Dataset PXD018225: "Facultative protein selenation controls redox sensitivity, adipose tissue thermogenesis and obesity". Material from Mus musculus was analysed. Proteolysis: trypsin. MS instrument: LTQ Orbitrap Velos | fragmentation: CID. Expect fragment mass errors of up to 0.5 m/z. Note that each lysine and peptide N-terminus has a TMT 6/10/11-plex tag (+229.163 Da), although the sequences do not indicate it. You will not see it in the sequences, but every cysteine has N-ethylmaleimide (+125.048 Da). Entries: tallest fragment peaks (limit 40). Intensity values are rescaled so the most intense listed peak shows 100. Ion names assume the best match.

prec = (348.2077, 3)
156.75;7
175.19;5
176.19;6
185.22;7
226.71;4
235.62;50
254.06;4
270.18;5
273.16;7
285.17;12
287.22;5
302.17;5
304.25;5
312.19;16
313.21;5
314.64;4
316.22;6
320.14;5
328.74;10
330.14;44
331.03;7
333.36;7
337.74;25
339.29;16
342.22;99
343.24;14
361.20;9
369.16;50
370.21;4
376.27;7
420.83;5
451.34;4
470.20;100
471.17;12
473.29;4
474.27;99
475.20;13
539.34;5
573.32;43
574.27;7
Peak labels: 175.19 (y1 +R), 312.19 (y2 +H), 369.16 (y3 +G), 470.20 (y4 +T), 235.62 (y4^2), 285.17 (y5^2 +V), 361.20 (b1 +M), 474.27 (b2 +I), 573.32 (b3 +V), 337.74 (b4^2 +T), 328.74 (b4-H2O^2), 370.21 (y3 13C), 471.17 (y4 13C), 475.20 (b2 13C), 574.27 (b3 13C)
Plausible peptides:
1) MIVTGHR | 0.99
Molecular formula: C42[13C]4H80N13[15N]O11S
Calculated mass: 1041.5956 Da
Precursor error: +5.4 ppm
Intensity explained: 61%
Backbone bonds with an ion: 6 of 6
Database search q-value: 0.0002
Protein: Lon protease homolog, mitochondrial (Lonp1, Q8CGK3)
Protein positions: 194-200
Species: Mus musculus
Measured neutral mass: 1041.601 Da
Order taken from the database: none